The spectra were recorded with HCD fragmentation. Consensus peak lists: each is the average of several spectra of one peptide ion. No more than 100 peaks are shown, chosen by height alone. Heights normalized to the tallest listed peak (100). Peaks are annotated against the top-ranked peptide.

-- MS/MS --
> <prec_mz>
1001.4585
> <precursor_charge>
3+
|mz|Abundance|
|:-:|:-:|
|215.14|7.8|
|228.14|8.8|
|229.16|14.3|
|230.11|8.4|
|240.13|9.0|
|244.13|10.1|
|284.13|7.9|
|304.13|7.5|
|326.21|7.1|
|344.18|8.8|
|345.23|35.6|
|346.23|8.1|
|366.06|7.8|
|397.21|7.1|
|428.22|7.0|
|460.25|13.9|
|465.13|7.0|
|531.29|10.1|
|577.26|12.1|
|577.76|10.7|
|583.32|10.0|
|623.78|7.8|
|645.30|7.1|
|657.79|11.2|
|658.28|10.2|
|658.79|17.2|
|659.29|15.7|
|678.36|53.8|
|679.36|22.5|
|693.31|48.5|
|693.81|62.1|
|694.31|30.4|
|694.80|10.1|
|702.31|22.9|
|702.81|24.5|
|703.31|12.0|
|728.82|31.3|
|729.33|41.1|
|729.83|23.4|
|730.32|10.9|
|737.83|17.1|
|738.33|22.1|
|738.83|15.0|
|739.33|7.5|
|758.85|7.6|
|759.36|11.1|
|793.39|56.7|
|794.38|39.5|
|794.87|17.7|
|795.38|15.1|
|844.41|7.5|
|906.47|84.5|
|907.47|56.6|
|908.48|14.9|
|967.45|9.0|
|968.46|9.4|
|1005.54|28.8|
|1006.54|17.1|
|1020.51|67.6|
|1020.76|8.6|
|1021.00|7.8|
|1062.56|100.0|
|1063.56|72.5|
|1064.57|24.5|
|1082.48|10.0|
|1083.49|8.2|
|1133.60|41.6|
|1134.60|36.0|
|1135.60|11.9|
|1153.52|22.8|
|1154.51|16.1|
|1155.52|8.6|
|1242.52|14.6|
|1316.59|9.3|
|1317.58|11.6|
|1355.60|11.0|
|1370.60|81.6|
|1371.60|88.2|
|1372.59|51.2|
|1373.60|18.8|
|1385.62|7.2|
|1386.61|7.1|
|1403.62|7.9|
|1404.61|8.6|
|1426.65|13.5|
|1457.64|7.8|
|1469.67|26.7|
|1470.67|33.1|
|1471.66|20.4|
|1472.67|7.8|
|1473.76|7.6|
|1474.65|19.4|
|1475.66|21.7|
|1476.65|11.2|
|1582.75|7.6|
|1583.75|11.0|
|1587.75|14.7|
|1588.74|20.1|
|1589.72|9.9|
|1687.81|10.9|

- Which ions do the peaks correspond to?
  345.23 = y3 +AVR; 460.25 = y4 +D; 531.29 = y5 +A; 678.36 = y6 +F; 793.39 = y7 +D; 906.47 = y8 +I; 1005.54 = y9 +V; 1062.56 = y10 +G; 1133.60 = y11 +A; 240.13 = b3 +APA; 967.45 = b10; 1153.52 = b12 +GE; 577.26 = b12(2+); 1316.59 = b13 +Y; 658.79 = b13(2+); 1403.62 = b14 +S; 702.31 = b14(2+); 1474.65 = b15 +A; 737.83 = b15(2+); 1587.75 = b16 +L; 1582.75 = y15-17; 1457.64 = y28-17(2+); 693.31 = b14-18(2+); 728.82 = b15-18(2+); 228.14 = int. AGV; 346.23 = y3 13C; 577.76 = b12(2+) 13C; 659.29 = b13(2+) 13C; 679.36 = y6 13C; 693.81 = b14-18(2+) 13C; 694.31 = b14-18(2+) 13C2; 694.80 = b14-18(2+) 13C3; 702.81 = b14(2+) 13C; 703.31 = b14(2+) 13C2; 729.33 = b15-18(2+) 13C; 729.83 = b15-18(2+) 13C2; 730.32 = b15-18(2+) 13C3; 738.33 = b15(2+) 13C; 738.83 = b15(2+) 13C2; 739.33 = b15(2+) 13C3; 794.38 = y7 13C; 795.38 = y7 13C2; 907.47 = y8 13C; 908.48 = y8 13C2; 968.46 = b10 13C; 1006.54 = y9 13C; 1063.56 = y10 13C; 1064.57 = y10 13C2; 1134.60 = y11 13C; 1135.60 = y11 13C2; 1154.51 = b12 13C; 1155.52 = b12 13C2; 1317.58 = b13 13C; 1404.61 = b14 13C; 1475.66 = b15 13C; 1476.65 = b15 13C2; 1583.75 = y15-17 13C; 1588.74 = b16 13C; 1589.72 = b16 13C2

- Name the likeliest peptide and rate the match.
  1. APAMMAGHSLGEYSALVC[Phospho]AGVIDFADAVR - 0.99

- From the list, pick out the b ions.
  b3, b10, b12, b13, b14, b15 and b16.

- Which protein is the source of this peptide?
  Malonyl CoA-acyl carrier protein transacylase (fabD, P0AAI9), residues 84 to 112.

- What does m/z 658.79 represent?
  The ion b13(2+) gives the peak at m/z 658.79; it corresponds to the first 13 residues (APAMMAGHSLGEY), charge 2+.